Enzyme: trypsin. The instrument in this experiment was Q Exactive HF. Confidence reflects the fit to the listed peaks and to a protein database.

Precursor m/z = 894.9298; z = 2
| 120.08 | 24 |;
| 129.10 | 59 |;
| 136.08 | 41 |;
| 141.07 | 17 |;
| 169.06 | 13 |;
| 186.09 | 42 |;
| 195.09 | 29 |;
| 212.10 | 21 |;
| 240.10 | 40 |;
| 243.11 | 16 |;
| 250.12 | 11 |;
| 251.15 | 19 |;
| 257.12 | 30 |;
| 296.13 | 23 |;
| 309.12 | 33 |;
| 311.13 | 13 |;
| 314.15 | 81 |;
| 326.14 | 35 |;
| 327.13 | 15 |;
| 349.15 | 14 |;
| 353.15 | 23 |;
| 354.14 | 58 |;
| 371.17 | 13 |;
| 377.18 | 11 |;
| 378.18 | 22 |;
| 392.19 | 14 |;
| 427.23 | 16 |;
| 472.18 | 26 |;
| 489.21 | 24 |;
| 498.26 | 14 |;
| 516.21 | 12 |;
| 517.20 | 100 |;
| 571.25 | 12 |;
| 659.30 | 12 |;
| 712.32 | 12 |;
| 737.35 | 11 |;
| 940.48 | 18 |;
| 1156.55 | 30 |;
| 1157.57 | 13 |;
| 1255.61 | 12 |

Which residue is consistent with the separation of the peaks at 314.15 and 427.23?
Gap of 113.08 observed, consistent with residue mass 113.08 for leucine or isoleucine (L/I).

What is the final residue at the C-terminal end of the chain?
Threonine (T).

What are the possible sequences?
{"QGANYVSESVQQALHGT": 0.99}

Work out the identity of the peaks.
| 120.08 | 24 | [none];
| 129.10 | 59 | [none];
| 136.08 | 41 | [immonium Y];
| 141.07 | 17 | [none];
| 169.06 | 13 | [b2-NH3];
| 186.09 | 42 | [b2];
| 195.09 | 29 | [internal HG];
| 212.10 | 21 | [none];
| 240.10 | 40 | [b3-NH3];
| 243.11 | 16 | [internal GAN];
| 250.12 | 11 | [none];
| 251.15 | 19 | [internal LH];
| 257.12 | 30 | [b3];
| 296.13 | 23 | [y3-H2O];
| 309.12 | 33 | [none];
| 311.13 | 13 | [none];
| 314.15 | 81 | [y3];
| 326.14 | 35 | [none];
| 327.13 | 15 | [none];
| 349.15 | 14 | [internal ANY];
| 353.15 | 23 | [b4-H2O];
| 354.14 | 58 | [b4-NH3];
| 371.17 | 13 | [b4];
| 377.18 | 11 | [internal NYV];
| 378.18 | 22 | [none];
| 392.19 | 14 | [none];
| 427.23 | 16 | [y4];
| 472.18 | 26 | [none];
| 489.21 | 24 | [none];
| 498.26 | 14 | [y5];
| 516.21 | 12 | [b5-H2O];
| 517.20 | 100 | [b5-NH3];
| 571.25 | 12 | [none];
| 659.30 | 12 | [none];
| 712.32 | 12 | [none];
| 737.35 | 11 | [y7-NH3];
| 940.48 | 18 | [y9];
| 1156.55 | 30 | [y11];
| 1157.57 | 13 | [none];
| 1255.61 | 12 | [y12]

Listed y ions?
y3, y4, y5, y9, y11 and y12.

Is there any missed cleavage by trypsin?
None present.

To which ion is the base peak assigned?
The annotation at m/z 517.20 is b5-NH3, which stands for the first 5 residues (QGANY), charge 1+ after loss of ammonia.